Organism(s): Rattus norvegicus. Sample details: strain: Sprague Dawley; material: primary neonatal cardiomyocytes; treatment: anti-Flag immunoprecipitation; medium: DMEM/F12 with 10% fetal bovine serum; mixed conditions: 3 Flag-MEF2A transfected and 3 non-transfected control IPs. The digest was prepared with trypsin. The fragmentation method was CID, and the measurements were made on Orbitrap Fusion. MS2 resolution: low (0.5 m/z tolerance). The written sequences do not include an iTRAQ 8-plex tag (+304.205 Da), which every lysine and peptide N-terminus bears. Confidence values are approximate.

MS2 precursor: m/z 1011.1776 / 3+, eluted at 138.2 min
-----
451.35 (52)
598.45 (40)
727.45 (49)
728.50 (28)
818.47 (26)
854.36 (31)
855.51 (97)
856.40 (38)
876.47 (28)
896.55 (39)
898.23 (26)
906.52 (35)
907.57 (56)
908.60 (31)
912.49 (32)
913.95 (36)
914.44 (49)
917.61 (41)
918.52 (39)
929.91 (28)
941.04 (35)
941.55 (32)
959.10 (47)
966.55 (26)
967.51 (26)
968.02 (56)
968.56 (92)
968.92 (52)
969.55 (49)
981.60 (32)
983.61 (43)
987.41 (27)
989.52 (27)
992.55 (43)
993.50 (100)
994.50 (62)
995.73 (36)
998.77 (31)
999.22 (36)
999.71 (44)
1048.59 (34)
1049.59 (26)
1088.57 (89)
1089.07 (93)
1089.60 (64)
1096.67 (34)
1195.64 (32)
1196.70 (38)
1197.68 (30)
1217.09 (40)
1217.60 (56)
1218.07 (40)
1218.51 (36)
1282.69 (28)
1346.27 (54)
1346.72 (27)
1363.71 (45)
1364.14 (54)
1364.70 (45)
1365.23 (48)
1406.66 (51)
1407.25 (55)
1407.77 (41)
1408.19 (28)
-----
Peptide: LEGGSSNVFSM[Oxidation]FEQTQIQEFK isolated at M+1
ID confidence: fairly confident
Modified residues: oxidation on M11
Molecular formula: C120[13C]14H208N32[15N]2O43S
Monoisotopic mass: 3029.5266 Da
Observed mass: 3030.511 Da (M+1 peak)
Fragment ions: y1 at 451.35, y2 at 598.45, y3 at 727.45, y3 M+1 at 728.50, b6-NH3 at 818.47, y4 at 855.51, y4 M+1 at 856.40, b14++ at 917.61, b15++ at 968.02, y5 at 968.56, b8 at 1048.59, b8 M+1 at 1049.59, b17++ at 1088.57, y6 at 1096.67, b9 at 1195.64, y7 at 1197.68, b19++ at 1217.09, b10 at 1282.69